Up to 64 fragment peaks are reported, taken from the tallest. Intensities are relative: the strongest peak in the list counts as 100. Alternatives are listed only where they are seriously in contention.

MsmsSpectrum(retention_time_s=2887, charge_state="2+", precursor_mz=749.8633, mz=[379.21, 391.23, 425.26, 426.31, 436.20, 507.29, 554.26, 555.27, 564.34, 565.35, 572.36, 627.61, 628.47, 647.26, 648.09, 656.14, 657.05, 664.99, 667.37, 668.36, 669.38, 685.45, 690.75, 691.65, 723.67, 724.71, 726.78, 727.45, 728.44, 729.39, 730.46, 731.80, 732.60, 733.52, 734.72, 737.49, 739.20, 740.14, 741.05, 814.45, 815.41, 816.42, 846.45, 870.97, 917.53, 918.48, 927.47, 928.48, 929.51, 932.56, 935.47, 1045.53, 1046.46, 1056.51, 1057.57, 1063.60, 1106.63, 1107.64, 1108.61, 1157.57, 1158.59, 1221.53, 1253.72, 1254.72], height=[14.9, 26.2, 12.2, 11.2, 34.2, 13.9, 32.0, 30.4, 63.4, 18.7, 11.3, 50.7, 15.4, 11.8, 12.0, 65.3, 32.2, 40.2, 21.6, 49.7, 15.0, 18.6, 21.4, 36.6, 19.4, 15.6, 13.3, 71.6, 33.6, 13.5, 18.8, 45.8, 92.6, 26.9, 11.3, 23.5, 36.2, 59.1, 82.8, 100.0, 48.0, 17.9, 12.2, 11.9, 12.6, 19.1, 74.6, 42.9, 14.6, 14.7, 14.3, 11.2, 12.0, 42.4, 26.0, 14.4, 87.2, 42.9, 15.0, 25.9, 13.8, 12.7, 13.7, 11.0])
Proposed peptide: GLGNTELSYGAGTMK (prob. 99%)
Elemental formula: C63H103N17O23S | Explained intensity: 52% | Backbone bonds with an ion: 11 of 14 | Order taken from the database: G1-L2, G3-N4, M14-K15
Interpreted peaks:
y8 814.45
parent-H2O++ 741.05
y9 927.47
y7 727.45
y6 564.34
b7-NH3 668.36
y8 M+1 815.41
y9 M+1 928.48
y10 1056.51
y13++ 664.99
y4 436.20
y7 M+1 728.44
b6-H2O 554.26
y10 M+1 1057.57
y11 1157.57
b7-H2O 667.37
b9-NH3 918.48
y6 M+1 565.35
b7 685.45
b7-NH3 M+1 669.38
y3 379.21
b11 1063.60
b9 935.47
y5 507.29
y11 M+1 1158.59
b13 1221.53
b9-H2O 917.53
b5-H2O 425.26
b11-NH3 1046.46
b6 572.36
b11-H2O 1045.53

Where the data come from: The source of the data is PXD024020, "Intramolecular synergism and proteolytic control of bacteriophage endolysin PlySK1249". Organisms in this study: Streptococcus agalactiae FSL S3-026 and Streptococcus dysgalactiae subsp. equisimilis SK1249. The proteins underwent trypsin digestion. Fragment masses are of low resolution, good to about 0.5 m/z.